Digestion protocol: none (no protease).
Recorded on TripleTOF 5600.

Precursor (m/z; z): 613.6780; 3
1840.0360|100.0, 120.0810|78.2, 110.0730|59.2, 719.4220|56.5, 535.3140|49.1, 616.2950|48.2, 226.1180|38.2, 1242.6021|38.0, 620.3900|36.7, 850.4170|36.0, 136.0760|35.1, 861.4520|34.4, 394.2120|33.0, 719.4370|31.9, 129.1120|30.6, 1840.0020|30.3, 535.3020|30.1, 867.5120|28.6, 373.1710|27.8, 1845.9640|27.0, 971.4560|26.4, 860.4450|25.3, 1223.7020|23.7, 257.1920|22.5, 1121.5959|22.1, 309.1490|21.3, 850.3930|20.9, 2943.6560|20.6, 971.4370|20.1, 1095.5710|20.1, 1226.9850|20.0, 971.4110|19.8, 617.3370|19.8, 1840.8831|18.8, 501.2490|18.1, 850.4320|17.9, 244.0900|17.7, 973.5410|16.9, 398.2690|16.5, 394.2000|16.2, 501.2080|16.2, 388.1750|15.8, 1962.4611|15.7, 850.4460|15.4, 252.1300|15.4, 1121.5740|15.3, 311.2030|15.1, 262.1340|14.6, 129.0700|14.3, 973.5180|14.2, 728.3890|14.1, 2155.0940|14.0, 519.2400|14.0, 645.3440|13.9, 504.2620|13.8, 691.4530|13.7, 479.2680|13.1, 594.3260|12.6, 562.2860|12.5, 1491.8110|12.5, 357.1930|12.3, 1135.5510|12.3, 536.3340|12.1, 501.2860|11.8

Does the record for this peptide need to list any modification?
Nope.

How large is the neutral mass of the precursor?
M = (m/z − 1.00728) × 3 = 1838.012 Da.

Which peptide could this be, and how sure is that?
IQRHLAFIDQLIEDK
P(correct): 99%

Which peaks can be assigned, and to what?
120.08 [F immonium] | 110.07 [H immonium] | 535.31 [b4] | 719.44 [b6] | 129.11 [R immonium] | 373.17 [y3-H2O] | 860.45 [y7] | 617.34 [y5] | 262.13 [y2] | 973.52 [y8] | 728.39 [y6-NH3] | 504.26 [y4]

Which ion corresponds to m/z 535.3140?
The peak at m/z 535.3140 is the ion b4, which here means the first 4 residues (IQRH), charge 1+.

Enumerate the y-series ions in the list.
y2, y4, y5, y7 and y8.